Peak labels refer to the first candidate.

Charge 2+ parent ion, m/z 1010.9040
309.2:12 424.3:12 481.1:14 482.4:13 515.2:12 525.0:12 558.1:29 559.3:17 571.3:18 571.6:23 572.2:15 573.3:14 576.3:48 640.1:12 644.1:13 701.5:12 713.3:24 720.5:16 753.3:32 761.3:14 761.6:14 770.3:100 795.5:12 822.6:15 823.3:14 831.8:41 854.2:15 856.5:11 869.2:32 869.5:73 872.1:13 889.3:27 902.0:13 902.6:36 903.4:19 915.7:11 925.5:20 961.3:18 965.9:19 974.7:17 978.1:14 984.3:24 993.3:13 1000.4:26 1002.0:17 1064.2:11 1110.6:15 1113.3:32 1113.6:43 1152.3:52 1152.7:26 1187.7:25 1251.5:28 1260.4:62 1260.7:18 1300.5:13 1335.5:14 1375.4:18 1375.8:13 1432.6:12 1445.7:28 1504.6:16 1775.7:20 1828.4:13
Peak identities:
576.3  y5
713.3  y6 +H
770.3  y7 +G
869.5  y8 +V
984.3  y9 +D
1113.6  y10 +E
1260.4  y11 +F
1375.4  y12 +D
1504.6  y13 +E
831.8  y15++ +GT
889.3  y16++ +D
761.3  b8
1152.3  b11 +FED
1251.5  b12 +V
1445.7  b14 +GH
1775.7  b17 +SNE
753.3  y13++ or y7-NH3
1002.0  precursor-H2O++
Candidates, best first:
#1 AGDDGTEDFEDVGHSNEAR | 0.99
Theoretical neutral mass: 2019.8042 Da | Error: -5.3 ppm | Matched intensity: 46% | Cleavages seen: 12 of 18 | Protein's organism: Prymnesium parvum

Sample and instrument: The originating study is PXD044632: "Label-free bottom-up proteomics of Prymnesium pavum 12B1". The sample was prepared from Prymnesium parvum. Sample conditions: strain: 12B1; material: lyophilized cell pellet; extract: tryptic peptides (urea/SDS lysate). Enzyme used for proteolysis: trypsin. Instrument = Orbitrap Fusion; fragmentation = CID. The fragment scans are low resolution (about ±0.5 m/z).